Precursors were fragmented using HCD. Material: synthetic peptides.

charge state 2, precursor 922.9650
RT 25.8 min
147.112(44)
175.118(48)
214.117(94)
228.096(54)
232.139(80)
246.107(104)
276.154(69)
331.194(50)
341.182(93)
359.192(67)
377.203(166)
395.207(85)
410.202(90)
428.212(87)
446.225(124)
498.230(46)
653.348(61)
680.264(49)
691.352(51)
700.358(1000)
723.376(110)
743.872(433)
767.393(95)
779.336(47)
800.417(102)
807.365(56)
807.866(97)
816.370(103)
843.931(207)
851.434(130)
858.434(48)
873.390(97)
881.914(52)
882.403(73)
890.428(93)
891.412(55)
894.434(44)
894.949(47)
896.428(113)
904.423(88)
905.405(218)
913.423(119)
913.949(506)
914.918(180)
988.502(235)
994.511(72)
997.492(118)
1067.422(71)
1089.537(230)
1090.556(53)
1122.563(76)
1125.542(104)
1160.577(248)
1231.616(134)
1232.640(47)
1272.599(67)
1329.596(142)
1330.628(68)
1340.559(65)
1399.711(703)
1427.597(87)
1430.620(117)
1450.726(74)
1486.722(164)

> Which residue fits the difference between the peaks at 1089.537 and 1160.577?
Subtraction gives 71.040, which matches the residue mass of alanine (A) (71.037).

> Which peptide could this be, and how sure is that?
{"SASLSPAAATHQSQIYGR": "99%"}

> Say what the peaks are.
175.12 → y1
214.12 → int(AAA)
228.10 → b3-18
232.14 → y2
246.11 → b3
341.18 → b4-18
359.19 → b4
395.21 → y3
428.21 → b5-18
446.23 → b5
691.35 → y13-18(2+)
700.36 → y13(2+)
723.38 → y6
743.87 → y14(2+)
800.42 → y15(2+)
843.93 → y16(2+)
851.43 → y7
913.95 → precursor-18(2+)
988.50 → y8
994.51 → b11
1089.54 → y9
1122.56 → b12
1160.58 → y10
1231.62 → y11
1399.71 → y13
1450.73 → b15
1486.72 → y14